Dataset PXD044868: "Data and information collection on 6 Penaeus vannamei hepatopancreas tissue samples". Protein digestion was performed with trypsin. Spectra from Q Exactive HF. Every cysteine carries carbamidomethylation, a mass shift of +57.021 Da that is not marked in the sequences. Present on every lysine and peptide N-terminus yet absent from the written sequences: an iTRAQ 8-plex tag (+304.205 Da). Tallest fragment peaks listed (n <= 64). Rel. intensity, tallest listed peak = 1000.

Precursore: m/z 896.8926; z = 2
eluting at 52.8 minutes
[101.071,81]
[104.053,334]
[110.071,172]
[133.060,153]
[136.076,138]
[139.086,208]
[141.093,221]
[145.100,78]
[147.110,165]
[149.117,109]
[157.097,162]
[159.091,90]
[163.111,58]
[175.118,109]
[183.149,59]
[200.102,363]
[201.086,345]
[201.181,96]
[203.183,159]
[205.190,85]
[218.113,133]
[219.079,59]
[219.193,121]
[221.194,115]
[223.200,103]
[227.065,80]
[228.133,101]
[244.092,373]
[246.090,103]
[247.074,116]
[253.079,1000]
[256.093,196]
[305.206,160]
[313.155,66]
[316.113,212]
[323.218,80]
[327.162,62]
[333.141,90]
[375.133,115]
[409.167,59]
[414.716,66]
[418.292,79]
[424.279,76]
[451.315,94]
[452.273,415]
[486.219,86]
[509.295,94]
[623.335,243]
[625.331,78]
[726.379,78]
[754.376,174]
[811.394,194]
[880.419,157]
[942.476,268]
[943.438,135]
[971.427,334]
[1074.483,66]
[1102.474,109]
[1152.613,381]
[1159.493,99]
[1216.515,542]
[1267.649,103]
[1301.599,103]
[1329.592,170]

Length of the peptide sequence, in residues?
14 residues in total.

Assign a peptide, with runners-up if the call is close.
FGNMGCMGGLMDQA
Probability correct: 99%

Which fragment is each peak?
101.071: imm. Q
104.053: imm. M
200.102: y2-H2O
201.086: y2-NH3
218.113: y2
228.133: internal-GGL
246.090: internal-MGG
316.113: y3-NH3
333.141: y3
424.279: a1
452.273: b1
509.295: b2
623.335: b3
726.379: a4
754.376: b4
811.394: b5
943.438: a6
971.427: b6
1102.474: b7
1159.493: b8
1216.515: b9
1301.599: a10
1329.592: b10

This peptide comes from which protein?
Cathepsin l (C7M84_007518, A0A423TC40), residues 270 to 283 (other genes whose proteins hold it: 4).